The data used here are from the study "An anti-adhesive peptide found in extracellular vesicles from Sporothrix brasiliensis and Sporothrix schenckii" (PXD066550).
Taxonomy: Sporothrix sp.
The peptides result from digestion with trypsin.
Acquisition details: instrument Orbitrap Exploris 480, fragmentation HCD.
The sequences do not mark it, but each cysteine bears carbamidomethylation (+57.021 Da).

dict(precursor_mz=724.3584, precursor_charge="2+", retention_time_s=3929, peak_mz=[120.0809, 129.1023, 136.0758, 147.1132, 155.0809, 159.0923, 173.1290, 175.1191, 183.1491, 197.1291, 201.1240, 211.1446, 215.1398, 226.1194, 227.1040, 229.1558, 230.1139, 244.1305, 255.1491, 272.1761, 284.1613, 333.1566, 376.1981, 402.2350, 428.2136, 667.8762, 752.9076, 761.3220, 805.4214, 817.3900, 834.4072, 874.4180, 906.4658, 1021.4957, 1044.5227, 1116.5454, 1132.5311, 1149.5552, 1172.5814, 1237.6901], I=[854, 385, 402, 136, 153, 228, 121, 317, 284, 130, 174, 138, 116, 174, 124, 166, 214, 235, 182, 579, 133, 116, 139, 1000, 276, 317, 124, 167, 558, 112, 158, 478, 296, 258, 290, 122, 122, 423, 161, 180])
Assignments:
y_1 +K 147.1132
y_4 +PGT 402.2350
y_8 874.4180
y_10 +GI 1044.5227
y_12 +GA 1172.5814
b_4 333.1566
y_1-H2O 129.1023
immonium F 120.0809
Putative peptide: AGFGAGILEDDPGTK
Estimated confidence: 0.99
Other candidates: none found
Modifications: none; Chemical formula: C63H98N16O23; Monoisotopic mass: 1446.6991 Da; Error: +2.2 ppm; Neutral mass: 1446.702 Da; Order not shown by the fragments: A1-F3, G6-I7, L8-D11, P12-T14